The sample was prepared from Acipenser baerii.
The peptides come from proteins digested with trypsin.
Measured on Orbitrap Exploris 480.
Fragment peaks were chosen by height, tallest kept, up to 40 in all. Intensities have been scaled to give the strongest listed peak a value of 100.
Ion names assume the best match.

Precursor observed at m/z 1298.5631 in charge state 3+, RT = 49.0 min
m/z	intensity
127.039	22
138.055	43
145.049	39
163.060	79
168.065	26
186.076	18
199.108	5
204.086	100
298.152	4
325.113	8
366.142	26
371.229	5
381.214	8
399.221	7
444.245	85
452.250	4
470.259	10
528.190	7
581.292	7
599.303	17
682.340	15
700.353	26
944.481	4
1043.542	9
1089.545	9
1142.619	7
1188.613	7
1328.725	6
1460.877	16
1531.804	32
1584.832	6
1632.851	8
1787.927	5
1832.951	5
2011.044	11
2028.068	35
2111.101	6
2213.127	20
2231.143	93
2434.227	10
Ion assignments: 204.09 is ox HexNAc | 2231.14 is Y1 | 444.25 is y(4) | 138.06 is ox HexNAc fragment | 2028.07 is Y0 | 168.07 is ox HexNAc-2H2O | 366.14 is ox HexHexNAc | 700.35 is b(7) | 186.08 is ox HexNAc-H2O | 599.30 is b(6) | 682.34 is b(7)-H2O | 2434.23 is Y2 | 470.26 is b(5) | 1043.54 is b(10) | 381.21 is b(4)-H2O | 399.22 is b(4) | 528.19 is ox Hex2HexNAc | 1142.62 is b(11) | 581.29 is b(6)-H2O | 1328.73 is y(12) | 1584.83 is b(15) | 199.11 is b(2) | 371.23 is a(4) | 944.48 is b(9) | 452.25 is b(5)-H2O
Putative peptide: TPSIAETPFVVNNTIPAEK carrying about 1865 Da of N-glycan of unsettled composition, taking the precursor as the M+1 isotope peak (confidence 0.90)
Measured neutral mass: 3892.667 Da